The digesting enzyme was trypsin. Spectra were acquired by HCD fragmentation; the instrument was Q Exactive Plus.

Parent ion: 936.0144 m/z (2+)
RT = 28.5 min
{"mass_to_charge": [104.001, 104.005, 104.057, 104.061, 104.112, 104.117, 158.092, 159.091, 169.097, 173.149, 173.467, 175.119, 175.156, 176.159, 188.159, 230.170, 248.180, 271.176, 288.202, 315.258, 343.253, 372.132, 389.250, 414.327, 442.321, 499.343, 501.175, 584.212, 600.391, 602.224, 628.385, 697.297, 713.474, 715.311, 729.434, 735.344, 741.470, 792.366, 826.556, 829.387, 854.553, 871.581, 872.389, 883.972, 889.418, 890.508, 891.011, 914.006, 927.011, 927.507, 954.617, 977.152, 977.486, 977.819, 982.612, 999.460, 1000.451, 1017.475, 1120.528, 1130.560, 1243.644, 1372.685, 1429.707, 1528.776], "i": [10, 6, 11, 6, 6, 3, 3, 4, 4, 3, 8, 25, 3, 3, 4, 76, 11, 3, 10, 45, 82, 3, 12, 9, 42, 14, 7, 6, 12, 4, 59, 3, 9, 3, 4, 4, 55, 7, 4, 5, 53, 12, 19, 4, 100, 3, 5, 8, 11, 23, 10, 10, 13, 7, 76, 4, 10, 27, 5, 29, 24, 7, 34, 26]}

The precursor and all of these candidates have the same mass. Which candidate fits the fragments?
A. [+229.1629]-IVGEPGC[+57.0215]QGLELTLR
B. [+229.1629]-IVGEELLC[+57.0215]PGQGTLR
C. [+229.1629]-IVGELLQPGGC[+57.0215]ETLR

Chosen: C ([+229.1629]-IVGELLQPGGC[+57.0215]ETLR). Tally of matched b and y ions: 11 for A, 11 for B and 19 for C.

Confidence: 99%
Fragment assignments: {"y8": 889.418, "b1": 343.253, "b7": 982.612, "cleaved tag": 230.170, "b4": 628.385, "b5": 741.470, "b6": 854.553, "a1": 315.258, "b2": 442.321, "y13": 1429.707, "y10": 1130.560, "y9": 1017.475, "y14": 1528.776, "y1": 175.119, "y11": 1243.644, "precursor-NH3^2": 927.507, "y8-NH3": 872.389, "b3": 499.343, "y3": 389.250, "a4": 600.391, "precursor-H2O^2": 927.011, "y2": 288.202, "a7": 954.617, "y9-NH3": 1000.451, "a5": 713.474, "a2": 414.327, "int(PGGC[+57.0215]E)": 501.175, "y7": 792.366, "y12": 1372.685, "a6": 826.556, "y9-H2O": 999.460, "int(PGGC[+57.0215]ET)": 602.224, "y6": 735.344, "int(PGGC[+57.0215])": 372.132, "y1-NH3": 158.092, "y2-NH3": 271.176}